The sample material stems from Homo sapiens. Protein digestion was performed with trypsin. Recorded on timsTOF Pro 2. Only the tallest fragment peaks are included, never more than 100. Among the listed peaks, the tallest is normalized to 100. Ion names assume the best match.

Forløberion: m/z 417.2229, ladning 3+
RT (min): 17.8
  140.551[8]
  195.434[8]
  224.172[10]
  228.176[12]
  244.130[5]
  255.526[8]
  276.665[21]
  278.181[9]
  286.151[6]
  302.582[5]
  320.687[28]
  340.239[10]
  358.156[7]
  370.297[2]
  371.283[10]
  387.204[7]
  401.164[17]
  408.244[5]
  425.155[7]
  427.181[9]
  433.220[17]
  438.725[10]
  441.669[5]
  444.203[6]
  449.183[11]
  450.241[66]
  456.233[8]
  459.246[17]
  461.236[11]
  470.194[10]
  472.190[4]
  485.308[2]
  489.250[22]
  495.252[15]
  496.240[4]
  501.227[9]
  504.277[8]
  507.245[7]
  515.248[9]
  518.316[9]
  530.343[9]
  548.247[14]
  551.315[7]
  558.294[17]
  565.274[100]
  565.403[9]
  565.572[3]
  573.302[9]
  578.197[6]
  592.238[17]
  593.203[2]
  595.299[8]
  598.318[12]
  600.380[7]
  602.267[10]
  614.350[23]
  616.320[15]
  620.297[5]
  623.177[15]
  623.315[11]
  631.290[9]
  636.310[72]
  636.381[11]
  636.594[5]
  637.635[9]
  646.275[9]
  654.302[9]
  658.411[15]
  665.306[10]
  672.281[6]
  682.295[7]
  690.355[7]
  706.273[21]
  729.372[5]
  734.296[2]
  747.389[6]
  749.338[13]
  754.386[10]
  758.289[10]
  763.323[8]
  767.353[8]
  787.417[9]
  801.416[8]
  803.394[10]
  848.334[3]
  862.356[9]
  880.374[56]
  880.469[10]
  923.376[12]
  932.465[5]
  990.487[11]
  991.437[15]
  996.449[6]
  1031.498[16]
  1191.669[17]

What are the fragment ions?
224.17 (b2-H2O), 286.15 (y2-NH3), 433.22 (y3-NH3), 450.24 (y3), 485.31 (b4), 548.25 (y4-NH3), 565.27 (y4), 614.35 (b5), 636.31 (y5), 880.37 (y7), 991.44 (y8-NH3)

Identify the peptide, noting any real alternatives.
KLKDEADFQR
Match confidence: firm

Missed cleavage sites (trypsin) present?
2, on the C-terminal side of K1 and K3.